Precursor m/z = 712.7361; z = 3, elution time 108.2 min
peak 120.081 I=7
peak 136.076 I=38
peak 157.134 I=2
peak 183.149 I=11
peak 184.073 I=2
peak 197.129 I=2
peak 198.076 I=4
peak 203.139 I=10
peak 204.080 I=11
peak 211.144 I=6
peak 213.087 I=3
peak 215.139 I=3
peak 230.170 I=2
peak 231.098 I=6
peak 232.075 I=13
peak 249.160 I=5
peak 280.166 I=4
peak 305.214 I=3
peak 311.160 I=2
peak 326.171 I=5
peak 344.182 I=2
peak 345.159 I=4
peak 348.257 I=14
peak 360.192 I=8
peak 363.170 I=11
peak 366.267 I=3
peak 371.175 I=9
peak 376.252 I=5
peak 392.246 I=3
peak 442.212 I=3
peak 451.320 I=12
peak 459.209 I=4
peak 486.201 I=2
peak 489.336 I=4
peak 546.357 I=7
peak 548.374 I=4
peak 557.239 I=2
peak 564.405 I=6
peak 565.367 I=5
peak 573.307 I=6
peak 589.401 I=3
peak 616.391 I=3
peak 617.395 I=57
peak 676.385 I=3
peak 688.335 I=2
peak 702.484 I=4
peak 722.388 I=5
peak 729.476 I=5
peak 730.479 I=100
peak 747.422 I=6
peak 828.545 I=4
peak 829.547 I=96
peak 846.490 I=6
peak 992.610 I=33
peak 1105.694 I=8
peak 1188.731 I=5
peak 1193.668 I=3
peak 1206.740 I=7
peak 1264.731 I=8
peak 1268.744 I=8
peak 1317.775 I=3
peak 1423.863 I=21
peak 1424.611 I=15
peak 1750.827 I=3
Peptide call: (+304.21)-ALGAIVYITEIDPIC(+57.02)AL (0.99)
Formula: C92[13C]7H163N19[15N]2O28S | Calculated monoisotopic mass: 2135.1873 Da | Precursor mass error: -0.4 ppm | Matched intensity: 76% | Bond coverage: 13 of 16 | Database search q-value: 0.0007 | Protein's organism: Rattus norvegicus | Precursor neutral mass: 2135.186 Da | Termini: one end was not made by the enzyme | Order taken from the database: E10-I11, P13-I14, A16-L17
Explained peaks: Imm-Y 136.076, internal-PI-CO 183.149, internal-IT-H2O 197.129, y2 203.139, internal-C(+57.02)A-CO 204.080, internal-PI 211.144, internal-DP 213.087, internal-IT 215.139, internal-TE 231.098, internal-C(+57.02)A 232.075, tag ion 305.214, internal-IDP 326.171, internal-ITE 344.182, y3-H2O 345.159, a1 348.257, y3 363.170, internal-PIC(+57.02) 371.175, b1 376.252, internal-PIC(+57.02)A 442.212, internal-TEID 459.209, internal-DPIC(+57.02) 486.201, b2 489.336, b3 546.357, y5 573.307, a4 589.401, b4 617.395, y6 688.335, a5 702.484, b5 730.479, b6 829.547, b7 992.610, b8 1105.694, b9-H2O 1188.731, b9 1206.740, b10-H2O 1317.775

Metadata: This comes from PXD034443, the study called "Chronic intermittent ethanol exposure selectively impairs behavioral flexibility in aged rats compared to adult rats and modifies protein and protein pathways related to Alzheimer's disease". The material is from Rattus norvegicus. Proteolysis was carried out with trypsin. Source instrument: Q Exactive HF.